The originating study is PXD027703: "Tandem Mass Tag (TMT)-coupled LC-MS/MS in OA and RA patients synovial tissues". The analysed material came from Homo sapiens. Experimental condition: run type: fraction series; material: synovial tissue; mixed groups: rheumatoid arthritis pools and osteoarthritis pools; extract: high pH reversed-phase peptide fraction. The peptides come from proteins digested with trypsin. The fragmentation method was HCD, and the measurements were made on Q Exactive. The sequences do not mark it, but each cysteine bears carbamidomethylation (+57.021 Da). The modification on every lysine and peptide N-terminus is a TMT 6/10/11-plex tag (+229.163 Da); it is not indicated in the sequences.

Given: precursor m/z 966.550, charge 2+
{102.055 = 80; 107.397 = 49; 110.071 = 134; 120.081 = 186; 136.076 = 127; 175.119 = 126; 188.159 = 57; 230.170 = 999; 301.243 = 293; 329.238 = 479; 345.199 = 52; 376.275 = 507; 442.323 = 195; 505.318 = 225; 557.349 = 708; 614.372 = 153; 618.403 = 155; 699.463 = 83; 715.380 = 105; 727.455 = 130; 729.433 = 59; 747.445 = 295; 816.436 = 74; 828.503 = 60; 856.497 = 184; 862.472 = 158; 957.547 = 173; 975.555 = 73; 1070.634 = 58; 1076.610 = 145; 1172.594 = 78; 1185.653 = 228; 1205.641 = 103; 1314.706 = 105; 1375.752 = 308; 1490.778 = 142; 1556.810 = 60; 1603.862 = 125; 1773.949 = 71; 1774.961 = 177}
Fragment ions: y1 +K 376.275 | y2 +E 505.318 | y3 +L 618.403 | y4 +E 747.445 | y5 +D 862.472 | y6 +L 975.555 | y7 +T 1076.610 | y8 +E 1205.641 | y10 +GL 1375.752 | y11 +D 1490.778 | y12 +I 1603.862 | b1 +V 329.238 | b2 +I 442.323 | b3 +D 557.349 | b4 +G 614.372 | b5 +L 727.455 | b6 +E 856.497 | b7 +T 957.547 | b8 +L 1070.634 | b9 +D 1185.653 | b10 +E 1314.706 | y4-H2O 729.433 | a1 301.243 | a5 699.463 | a6 828.503 | imm(E) 102.055 | whole tag 230.170
Candidate: VIDGLETLDELEK (0.99)
Mods: only the fixed ones
Chemical formula: C80[13C]8H148N16[15N]2O29
Theoretical neutral mass: 1931.0869 Da
Explained intensity: 83%
Bond coverage: 12 of 12
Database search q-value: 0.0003
Protein match: Peptidyl-prolyl cis-trans isomerase-like 3 (PPIL3, Q9H2H8)
Protein positions: 121-133
Organism: Homo sapiens
Neutral mass: 1931.085 Da
Stretches of unproven order: none